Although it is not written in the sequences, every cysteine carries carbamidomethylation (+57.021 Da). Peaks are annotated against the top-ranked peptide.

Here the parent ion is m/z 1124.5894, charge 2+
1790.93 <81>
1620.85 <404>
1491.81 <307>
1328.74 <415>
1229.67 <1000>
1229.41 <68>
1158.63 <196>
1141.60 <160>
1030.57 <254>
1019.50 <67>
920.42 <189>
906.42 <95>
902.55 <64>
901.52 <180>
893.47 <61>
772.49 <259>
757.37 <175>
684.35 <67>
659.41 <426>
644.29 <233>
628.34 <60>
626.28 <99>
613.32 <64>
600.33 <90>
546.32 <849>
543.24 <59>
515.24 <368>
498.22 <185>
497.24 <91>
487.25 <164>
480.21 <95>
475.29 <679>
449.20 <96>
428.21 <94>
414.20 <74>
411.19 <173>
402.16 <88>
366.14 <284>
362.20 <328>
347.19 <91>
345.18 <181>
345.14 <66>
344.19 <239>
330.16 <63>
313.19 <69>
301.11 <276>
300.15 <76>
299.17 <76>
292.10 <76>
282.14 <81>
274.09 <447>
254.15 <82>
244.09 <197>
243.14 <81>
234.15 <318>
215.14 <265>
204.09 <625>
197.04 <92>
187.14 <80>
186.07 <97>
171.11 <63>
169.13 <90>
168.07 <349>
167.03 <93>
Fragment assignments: int. GL 171.11, a2 187.14, b2 215.14, y2 234.15, int. DQ 244.09, int. GLE-H2O 282.14, int. QGL 299.17, int. GLE 300.15, int. DQG 301.11, int. ALQ 313.19, b3 330.16, y3-H2O 344.19, int. TDQ 345.14, y3-NH3 345.18, y3 362.20, int. TDQG 402.16, int. DQGL 414.20, int. QGLE 428.21, y4 475.29, a5 487.25, b5-H2O 497.24, b5-NH3 498.22, b5 515.24, y5 546.32, a6 600.33, b6 628.34, y6 659.41, b7 757.37, y7 772.49, y8 901.52, b8 920.42, b9 1019.50, y9 1030.57, y10-NH3 1141.60, y10 1158.63, y11 1229.67, y12 1328.74, y13 1491.81, y14 1620.85, y16 1790.93
Rank 1: ITDQGLEYVAQEELLALQSK - confident, 99%
Modified residues: none; Formula: C99H162N24O35; Mass error: +0.4 ppm; Intensity explained: 72%; Cleavages seen: 17 of 19; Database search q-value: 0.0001; Precursor neutral mass: 2247.164 Da

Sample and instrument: Enzyme: trypsin.